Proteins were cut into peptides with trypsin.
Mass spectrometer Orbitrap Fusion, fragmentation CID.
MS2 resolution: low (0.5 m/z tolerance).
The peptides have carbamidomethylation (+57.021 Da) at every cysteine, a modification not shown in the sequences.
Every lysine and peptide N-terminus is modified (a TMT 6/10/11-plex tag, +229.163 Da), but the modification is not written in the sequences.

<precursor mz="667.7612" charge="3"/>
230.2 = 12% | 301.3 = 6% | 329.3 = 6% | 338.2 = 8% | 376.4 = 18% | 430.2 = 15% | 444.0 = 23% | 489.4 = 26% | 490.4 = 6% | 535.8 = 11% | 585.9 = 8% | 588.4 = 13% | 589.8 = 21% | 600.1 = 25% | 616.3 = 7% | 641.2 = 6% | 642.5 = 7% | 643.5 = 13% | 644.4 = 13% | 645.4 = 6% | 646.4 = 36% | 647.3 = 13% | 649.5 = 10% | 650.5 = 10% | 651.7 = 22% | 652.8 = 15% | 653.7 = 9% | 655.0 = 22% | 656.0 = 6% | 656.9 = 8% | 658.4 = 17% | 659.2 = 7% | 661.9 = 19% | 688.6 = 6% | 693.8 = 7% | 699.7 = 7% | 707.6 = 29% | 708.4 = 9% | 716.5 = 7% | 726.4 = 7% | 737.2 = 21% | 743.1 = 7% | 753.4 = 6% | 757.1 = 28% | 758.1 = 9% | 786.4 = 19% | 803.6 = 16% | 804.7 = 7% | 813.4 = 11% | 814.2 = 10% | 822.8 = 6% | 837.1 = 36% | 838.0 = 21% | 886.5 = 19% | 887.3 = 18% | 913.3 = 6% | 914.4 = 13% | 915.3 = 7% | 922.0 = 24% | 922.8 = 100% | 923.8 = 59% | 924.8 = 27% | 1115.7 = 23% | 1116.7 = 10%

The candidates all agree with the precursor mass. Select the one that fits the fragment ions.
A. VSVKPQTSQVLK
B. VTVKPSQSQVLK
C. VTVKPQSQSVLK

Select B (VTVKPSQSQVLK).

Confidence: secure
Explained peaks:
837.1	y11++
707.6	b9++
757.1	b10++
489.4	y2+
600.1	b7++
1115.7	y8+
444.0	b4++
737.2	y9++
661.9	precursor-H2O+++
786.4	y10++ or y5-NH3+
886.5	b4+
376.4	y1+
803.6	y5+
430.2	b2+
643.5	b8++
588.4	y3+
813.4	b11++
535.8	b6++
1116.7	y8+ 13C
716.5	y4+
804.7	y5+ 13C
329.3	b1+
301.3	a1+
490.4	y2+ 13C